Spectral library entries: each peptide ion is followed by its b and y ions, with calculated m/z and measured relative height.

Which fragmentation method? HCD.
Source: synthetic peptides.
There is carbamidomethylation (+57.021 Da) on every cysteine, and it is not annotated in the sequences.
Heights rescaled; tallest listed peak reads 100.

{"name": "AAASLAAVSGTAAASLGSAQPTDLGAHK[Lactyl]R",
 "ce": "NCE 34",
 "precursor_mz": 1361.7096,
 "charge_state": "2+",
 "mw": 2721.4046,
 "mzs": [143.081, 175.119, 214.119, 301.151, 375.235, 414.235, 485.272, 512.294, 556.309, 583.331, 640.353, 655.377, 753.437, 868.464, 1066.564, 1113.590, 1194.623, 1265.660, 1352.692, 1409.713, 1522.797, 1609.829, 1680.866, 1751.903, 1753.908, 1822.941, 1923.988, 1981.010],
 "intensities": [8, 22, 12, 21, 14, 34, 34, 17, 29, 9, 22, 15, 100, 12, 81, 5, 11, 16, 14, 43, 15, 29, 22, 26, 8, 14, 7, 15],
 "ion": ["b2", "y1", "b3", "b4", "y2", "b5", "b6", "y3", "b7", "y4", "y5", "b8", "y6", "y7", "y9", "b14", "y10", "y11", "y12", "y13", "y14", "y15", "y16", "y17", "b21", "y18", "y19", "y20"]}

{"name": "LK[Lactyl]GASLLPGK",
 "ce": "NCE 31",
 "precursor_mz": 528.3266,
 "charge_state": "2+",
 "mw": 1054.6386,
 "mzs": [147.113, 204.134, 301.187, 314.207, 343.216, 371.229, 414.271, 442.266, 471.785, 527.355, 614.387, 642.382, 685.424, 742.446, 755.466, 942.562],
 "intensities": [26, 9, 100, 22, 1, 8, 15, 11, 11, 1, 7, 5, 6, 49, 1, 9],
 "ion": ["y1", "y2", "y3", "b2", "y7(2+)", "b3", "y4", "b4", "y9(2+)", "y5", "y6", "b6", "y7", "y8", "b7", "y9"]}

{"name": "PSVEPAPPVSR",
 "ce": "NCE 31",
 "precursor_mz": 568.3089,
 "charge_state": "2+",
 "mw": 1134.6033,
 "mzs": [175.119, 185.092, 262.151, 278.166, 284.160, 313.685, 361.219, 362.211, 413.203, 426.732, 458.272, 476.267, 510.256, 519.783, 555.325, 581.293, 626.362, 678.346, 723.415, 775.398, 852.457, 951.526, 1038.558],
 "intensities": [12, 32, 3, 9, 25, 3, 1, 4, 37, 5, 2, 3, 21, 27, 23, 1, 3, 1, 100, 1, 14, 9, 9],
 "ion": ["y1", "b2", "y2", "y5(2+)", "b3", "y6(2+)", "y3", "y7(2+)", "b4", "y8(2+)", "y4", "y9(2+)", "b5", "y10(2+)", "y5", "b6", "y6", "b7", "y7", "b8", "y8", "y9", "y10"]}

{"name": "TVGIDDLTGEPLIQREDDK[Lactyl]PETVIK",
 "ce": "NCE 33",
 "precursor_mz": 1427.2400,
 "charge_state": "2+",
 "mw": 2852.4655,
 "mzs": [147.113, 201.123, 258.145, 460.313, 886.524],
 "intensities": [48, 96, 72, 72, 100],
 "ion": ["y1", "b2", "b3", "y4", "y7"]}

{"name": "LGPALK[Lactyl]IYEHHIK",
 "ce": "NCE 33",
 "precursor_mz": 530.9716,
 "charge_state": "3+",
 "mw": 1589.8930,
 "mzs": [147.113, 171.113, 260.197, 267.661, 268.166, 339.203, 397.256, 413.714, 534.315, 570.314, 626.856, 652.403, 662.375, 663.357, 666.359, 710.901, 739.412, 826.421, 939.505, 1139.621, 1252.705, 1323.742],
 "intensities": [55, 47, 32, 5, 40, 18, 38, 10, 42, 50, 69, 15, 70, 33, 7, 48, 66, 100, 85, 65, 21, 8],
 "ion": ["y1", "b2", "y2", "y4(2+)", "b3", "b4", "y3", "y6(2+)", "y4", "y8(2+)", "y9(2+)", "b6", "y10(2+)", "y5", "b11(2+)", "y11(2+)", "y12(2+)", "y6", "y7", "y8", "y9", "y10"]}

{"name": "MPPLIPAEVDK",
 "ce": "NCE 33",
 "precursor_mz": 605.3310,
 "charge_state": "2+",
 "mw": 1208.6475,
 "mzs": [147.113, 229.101, 262.140, 326.153, 361.208, 439.237, 490.251, 491.284, 539.811, 552.321, 561.288, 658.341, 771.425, 884.509, 981.562, 1078.614],
 "intensities": [13, 13, 7, 9, 8, 5, 4, 15, 59, 3, 2, 100, 21, 9, 78, 9],
 "ion": ["y1", "b2", "y2", "b3", "y3", "b4", "y4", "y9(2+)", "y10(2+)", "b5", "y5", "y6", "y7", "y8", "y9", "y10"]}

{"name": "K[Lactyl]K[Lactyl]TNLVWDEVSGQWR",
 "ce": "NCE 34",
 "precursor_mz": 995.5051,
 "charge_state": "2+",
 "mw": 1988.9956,
 "mzs": [175.119, 401.239, 502.287, 616.330, 633.310, 729.414, 732.379, 861.421, 976.448, 1162.528, 1261.596, 1374.680, 1589.771],
 "intensities": [41, 55, 29, 10, 28, 21, 14, 45, 35, 100, 68, 20, 46],
 "ion": ["y1", "b2", "b3", "b4", "y5", "b5", "y6", "y7", "y8", "y9", "y10", "y11", "y13"]}

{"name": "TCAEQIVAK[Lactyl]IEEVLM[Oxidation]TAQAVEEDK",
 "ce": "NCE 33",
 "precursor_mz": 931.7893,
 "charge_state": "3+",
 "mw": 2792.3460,
 "mzs": [147.113, 802.376, 804.377, 1478.704],
 "intensities": [37, 100, 22, 22],
 "ion": ["y1", "b7", "y14(2+)", "y13"]}

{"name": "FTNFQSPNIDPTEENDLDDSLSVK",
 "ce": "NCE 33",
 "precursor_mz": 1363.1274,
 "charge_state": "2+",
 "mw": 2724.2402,
 "mzs": [147.113, 249.123, 333.213, 363.166, 510.235, 533.329, 648.356, 725.325, 763.383, 876.467, 991.494, 1234.580, 1561.723],
 "intensities": [31, 18, 24, 100, 38, 34, 40, 18, 31, 25, 24, 26, 86],
 "ion": ["y1", "b2", "y3", "b3", "b4", "y5", "y6", "b6", "y7", "y8", "y9", "y11", "y14"]}

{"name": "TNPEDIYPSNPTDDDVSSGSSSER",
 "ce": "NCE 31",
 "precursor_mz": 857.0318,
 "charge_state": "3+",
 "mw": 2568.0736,
 "mzs": [175.119, 216.098, 304.162, 313.151, 391.194, 398.675, 442.193, 448.209, 478.226, 557.220, 563.236, 565.258, 622.279, 670.304, 671.274, 709.311, 719.800, 776.822, 796.343, 833.368, 868.864, 895.412, 950.396, 1010.439, 1125.465, 1240.492, 1341.540, 1438.593, 1552.636, 1639.668, 1736.721],
 "intensities": [26, 26, 6, 4, 8, 2, 9, 1, 11, 14, 3, 9, 50, 11, 2, 33, 28, 5, 100, 21, 25, 30, 9, 15, 18, 21, 5, 23, 1, 2, 1],
 "ion": ["y1", "b2", "y2", "b3", "y3", "y8(2+)", "b4", "y9(2+)", "y4", "b5", "y11(2+)", "y5", "y6", "b6", "y13(2+)", "y7", "y14(2+)", "y15(2+)", "y8", "b7", "y17(2+)", "y9", "y18(2+)", "y10", "y11", "y12", "y13", "y14", "y15", "y16", "y17"]}

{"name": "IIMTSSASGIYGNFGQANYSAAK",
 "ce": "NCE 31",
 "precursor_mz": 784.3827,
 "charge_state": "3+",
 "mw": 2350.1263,
 "mzs": [145.097, 147.113, 218.150, 227.175, 289.187, 376.219, 426.714, 459.264, 528.759, 546.296, 614.291, 633.328, 653.325, 695.823, 724.362, 848.418, 852.421, 909.442, 961.502, 1056.511, 1170.554, 1181.587, 1227.575, 1390.639],
 "intensities": [6, 100, 9, 53, 8, 36, 2, 3, 4, 2, 3, 5, 25, 4, 30, 5, 14, 38, 4, 1, 3, 5, 8, 2],
 "ion": ["y3(2+)", "y1", "y2", "b2", "y3", "y4", "y8(2+)", "b4", "y10(2+)", "b5", "y12(2+)", "b6", "y6", "y13(2+)", "y7", "b9", "y8", "y9", "b10", "y10", "y11", "b12", "y12", "y13"]}